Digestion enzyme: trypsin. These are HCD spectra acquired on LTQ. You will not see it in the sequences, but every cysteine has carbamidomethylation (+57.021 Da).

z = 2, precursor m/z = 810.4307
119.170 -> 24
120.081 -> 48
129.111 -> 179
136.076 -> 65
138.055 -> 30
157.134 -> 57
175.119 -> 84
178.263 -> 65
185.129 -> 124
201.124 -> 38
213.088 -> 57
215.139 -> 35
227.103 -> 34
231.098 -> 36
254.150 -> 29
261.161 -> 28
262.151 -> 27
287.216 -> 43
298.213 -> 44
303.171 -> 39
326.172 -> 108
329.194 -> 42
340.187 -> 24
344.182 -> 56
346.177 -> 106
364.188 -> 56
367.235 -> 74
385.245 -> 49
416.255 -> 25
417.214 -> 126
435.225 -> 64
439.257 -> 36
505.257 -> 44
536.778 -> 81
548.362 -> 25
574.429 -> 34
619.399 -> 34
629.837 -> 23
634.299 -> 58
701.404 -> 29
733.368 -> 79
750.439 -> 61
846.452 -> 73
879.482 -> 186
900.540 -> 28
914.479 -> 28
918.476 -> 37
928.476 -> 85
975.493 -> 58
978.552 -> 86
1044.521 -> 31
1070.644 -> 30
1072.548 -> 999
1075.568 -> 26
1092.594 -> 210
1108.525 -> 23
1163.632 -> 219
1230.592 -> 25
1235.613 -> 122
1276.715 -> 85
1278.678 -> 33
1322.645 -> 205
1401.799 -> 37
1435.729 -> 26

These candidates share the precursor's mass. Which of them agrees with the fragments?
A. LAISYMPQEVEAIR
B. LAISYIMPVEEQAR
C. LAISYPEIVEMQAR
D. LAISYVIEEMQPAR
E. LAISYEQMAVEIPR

C, which is LAISYPEIVEMQAR. b and y ions with a match: 9 for A, 9 for B, 14 for C, 9 for D and 9 for E.

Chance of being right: 0.99
Fragment matches:
136.076: Y immonium
157.134: a2
175.119: y1
185.129: b2
201.124: internal IS
227.103: internal PE
298.213: b3
340.187: internal PEI
346.177: internal ISY-H2O
364.188: internal ISY
367.235: b4-H2O
385.245: b4
435.225: internal AISY
439.257: internal PEIV
505.257: y4
536.778: y9^2
634.299: y5
733.368: y6
846.452: y7
975.493: y8
1072.548: y9
1235.613: y10
1322.645: y11
1435.729: y12